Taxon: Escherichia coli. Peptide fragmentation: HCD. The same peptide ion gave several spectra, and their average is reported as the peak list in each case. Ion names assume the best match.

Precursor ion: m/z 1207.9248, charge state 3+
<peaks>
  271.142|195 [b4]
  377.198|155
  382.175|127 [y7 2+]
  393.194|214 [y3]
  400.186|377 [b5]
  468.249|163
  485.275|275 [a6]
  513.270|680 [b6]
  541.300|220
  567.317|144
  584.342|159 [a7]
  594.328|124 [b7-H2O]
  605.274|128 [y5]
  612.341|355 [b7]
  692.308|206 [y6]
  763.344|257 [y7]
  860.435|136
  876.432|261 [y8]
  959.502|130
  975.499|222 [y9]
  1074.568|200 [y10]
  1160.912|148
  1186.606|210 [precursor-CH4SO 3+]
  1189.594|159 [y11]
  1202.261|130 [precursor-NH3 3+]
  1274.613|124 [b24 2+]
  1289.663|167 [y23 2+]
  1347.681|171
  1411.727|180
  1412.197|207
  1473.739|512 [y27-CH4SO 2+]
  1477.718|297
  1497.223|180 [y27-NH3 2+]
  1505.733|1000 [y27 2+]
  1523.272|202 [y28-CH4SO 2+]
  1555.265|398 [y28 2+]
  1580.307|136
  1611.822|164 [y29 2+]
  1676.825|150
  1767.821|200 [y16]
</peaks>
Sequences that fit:
#1 AAGAELVGMEDLAEQIKKGEMNFDVVIASPDAM[Oxidation]R	0.90
Chemical formula: C154H253N41O53S3
Explained intensity: 76%
Backbone bonds with an ion: 14 of 33